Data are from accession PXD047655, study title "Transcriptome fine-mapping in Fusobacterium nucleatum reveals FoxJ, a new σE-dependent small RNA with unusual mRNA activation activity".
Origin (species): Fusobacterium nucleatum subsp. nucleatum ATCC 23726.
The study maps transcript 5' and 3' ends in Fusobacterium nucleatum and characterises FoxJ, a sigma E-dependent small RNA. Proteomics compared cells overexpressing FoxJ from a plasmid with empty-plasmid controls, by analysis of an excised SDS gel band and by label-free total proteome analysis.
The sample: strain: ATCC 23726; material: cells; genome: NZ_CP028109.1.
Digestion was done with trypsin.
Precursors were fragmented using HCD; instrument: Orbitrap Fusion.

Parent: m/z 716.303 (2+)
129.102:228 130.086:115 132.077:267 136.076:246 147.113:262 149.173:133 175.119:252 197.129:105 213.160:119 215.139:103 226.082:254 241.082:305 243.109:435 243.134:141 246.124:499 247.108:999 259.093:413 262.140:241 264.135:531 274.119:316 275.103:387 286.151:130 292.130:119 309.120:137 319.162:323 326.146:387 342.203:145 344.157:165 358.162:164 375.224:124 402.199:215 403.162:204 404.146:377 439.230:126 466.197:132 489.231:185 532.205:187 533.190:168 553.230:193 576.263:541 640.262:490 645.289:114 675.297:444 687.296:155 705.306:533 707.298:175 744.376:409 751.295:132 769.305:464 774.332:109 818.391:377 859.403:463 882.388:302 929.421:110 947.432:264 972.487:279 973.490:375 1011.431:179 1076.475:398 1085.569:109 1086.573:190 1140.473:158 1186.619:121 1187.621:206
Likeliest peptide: QYEELESSM(ox)GDK (confident)
Chemical formula: C58H90N14O26S
Intensity explained: 51%
Cleavages seen: 10 of 11
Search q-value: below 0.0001
Protein match: peptidylprolyl isomerase (HMPREF0397_0661, D5RBS6)
Residues: 111-122
Residues the ladder does not order: Q1-Y2
Ion assignments: 147.113 y1, 262.140 y2, 319.162 y3, 466.197 y4, 553.230 y5, 640.262 y6, 769.305 y7, 882.388 y8, 1011.431 y9, 1140.473 y10, 292.130 b2, 129.102 y1-H2O, 130.086 y1-NH3, 402.199 y4-CH4SO, 489.231 y5-CH4SO, 576.263 y6-CH4SO, 705.306 y7-CH4SO, 751.295 y7-H2O, 818.391 y8-CH4SO, 947.432 y9-CH4SO, 1076.475 y10-CH4SO, 274.119 b2-H2O, 275.103 b2-NH3, 403.162 b3-H2O, 404.146 b3-NH3, 532.205 b4-H2O, 533.190 b4-NH3, 645.289 b5-H2O, 774.332 b6-H2O, 264.135 a2, 707.298 precursor-H2O++, 136.076 Imm-Y